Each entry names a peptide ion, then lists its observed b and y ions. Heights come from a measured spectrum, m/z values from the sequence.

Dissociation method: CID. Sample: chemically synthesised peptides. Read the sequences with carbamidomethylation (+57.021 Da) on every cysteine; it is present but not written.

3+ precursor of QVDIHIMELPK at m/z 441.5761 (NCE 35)
[228.134,21] "b2"
[244.166,42] "y2"
[297.156,10] "b5 2+"
[343.161,42] "b3"
[357.250,62] "y3"
[365.712,104] "y6 2+"
[419.218,83] "b7 2+"
[434.241,260] "y7 2+"
[483.739,21] "b8 2+"
[486.292,94] "y4"
[490.784,937] "y8 2+"
[548.297,999] "y9 2+"
[588.808,10] "b10 2+"
[597.831,42] "y10 2+"
[617.333,83] "y5"
[730.417,62] "y6"

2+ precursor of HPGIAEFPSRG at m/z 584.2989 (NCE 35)
[235.119,430] "b2"
[405.224,20] "b4"
[416.225,50] "y4"
[468.732,30] "b9 2+"
[476.262,20] "b5"
[515.769,999] "y10 2+"
[546.783,50] "b10 2+"
[563.294,90] "y5"
[605.304,20] "b6"
[692.336,60] "y6"
[752.373,20] "b7"
[763.373,70] "y7"
[876.457,50] "y8"
[933.479,589] "y9"
[1030.532,70] "y10"

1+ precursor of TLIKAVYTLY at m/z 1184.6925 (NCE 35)
[456.318,20] "b4"
[527.355,70] "b5"
[626.424,180] "b6"
[658.345,80] "y5"
[789.487,300] "b7"
[857.477,70] "y7"
[890.535,220] "b8"
[970.561,20] "y8"
[1003.619,999] "b9"